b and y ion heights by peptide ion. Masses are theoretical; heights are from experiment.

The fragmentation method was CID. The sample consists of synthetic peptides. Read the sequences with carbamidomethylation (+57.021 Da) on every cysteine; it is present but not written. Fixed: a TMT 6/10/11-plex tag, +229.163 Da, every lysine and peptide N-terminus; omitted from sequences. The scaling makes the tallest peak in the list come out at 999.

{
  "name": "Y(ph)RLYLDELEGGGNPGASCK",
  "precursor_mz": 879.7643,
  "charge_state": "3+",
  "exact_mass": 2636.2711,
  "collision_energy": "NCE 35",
  "peakList": [[376.276, 170, "y1"], [424.729, 130, "y6 2+"], [453.228, 40, "b4 2+"], [473.200, 30, "b1"], [510.261, 20, "y8 2+"], [536.306, 50, "y2"], [538.771, 10, "y9 2+"], [567.283, 470, "y10 2+"], [623.338, 130, "y3"], [629.301, 40, "b2"], [631.803, 80, "y11 2+"], [688.346, 110, "y12 2+"], [694.376, 70, "y4"], [742.385, 20, "b3"], [751.397, 70, "y5"], [752.868, 260, "y13 2+"], [781.379, 100, "b10 2+"], [810.380, 100, "y14 2+"], [838.400, 270, "b12 2+"], [848.450, 999, "y6"], [895.422, 250, "b13 2+"], [905.448, 30, "b4"], [943.948, 40, "b14 2+"], [948.454, 10, "y16 2+"], [962.493, 40, "y7"], [972.459, 140, "b15 2+"], [1004.996, 20, "y17 2+"], [1007.977, 110, "b16 2+"], [1018.532, 50, "b5"], [1019.514, 60, "y8"], [1051.493, 10, "b17 2+"], [1076.536, 60, "y9"], [1083.047, 20, "y18 2+"], [1131.509, 30, "b18 2+"], [1133.559, 220, "y10"], [1262.602, 40, "y11"], [1375.686, 30, "y12"], [1504.729, 80, "y13"], [1789.836, 20, "b13"]]
}

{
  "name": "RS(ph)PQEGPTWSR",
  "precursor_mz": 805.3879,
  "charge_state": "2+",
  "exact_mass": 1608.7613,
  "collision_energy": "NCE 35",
  "peakList": [[262.151, 40, "y2"], [386.271, 190, "b1"], [448.230, 100, "y3"], [454.215, 50, "b5 2+"], [480.730, 110, "y8 2+"], [482.726, 30, "b6 2+"], [529.257, 90, "y9 2+"], [531.253, 70, "b7 2+"], [549.278, 40, "y4"], [553.270, 110, "b2"], [581.776, 80, "b8 2+"], [612.756, 70, "y10 2+"], [646.331, 70, "y5"], [650.322, 40, "b3"], [674.816, 130, "b9 2+"], [703.352, 999, "y6"], [718.332, 220, "b10 2+"], [778.381, 360, "b4"], [832.395, 80, "y7"], [907.424, 709, "b5"], [960.453, 40, "y8"], [964.445, 80, "b6"], [1057.506, 959, "y9"], [1061.498, 20, "b7"], [1224.505, 80, "y10"], [1348.625, 10, "b9"], [1435.657, 20, "b10"]]
}

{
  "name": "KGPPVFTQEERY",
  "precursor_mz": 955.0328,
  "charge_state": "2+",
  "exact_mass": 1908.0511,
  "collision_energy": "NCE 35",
  "peakList": [[338.182, 80, "y2"], [413.190, 10, "y6 2+"], [467.225, 140, "y3"], [486.725, 10, "y7 2+"], [536.259, 20, "y8 2+"], [542.850, 70, "b6 2+"], [584.785, 40, "y9 2+"], [587.428, 480, "b1"], [593.373, 50, "b7 2+"], [596.267, 20, "y4"], [633.312, 20, "y10 2+"], [644.450, 220, "b2"], [657.403, 100, "b8 2+"], [721.924, 140, "b9 2+"], [724.326, 90, "y5"], [741.502, 40, "b3"], [786.445, 150, "b10 2+"], [825.374, 100, "y6"], [838.555, 20, "b4"], [864.496, 999, "b11 2+"], [937.624, 470, "b5"], [972.442, 110, "y7"], [1071.510, 20, "y8"], [1084.692, 140, "b6"], [1168.563, 70, "y9"], [1185.740, 60, "b7"], [1265.616, 230, "y10"], [1313.798, 70, "b8"], [1322.638, 599, "y11"], [1442.841, 200, "b9"], [1571.883, 120, "b10"]]
}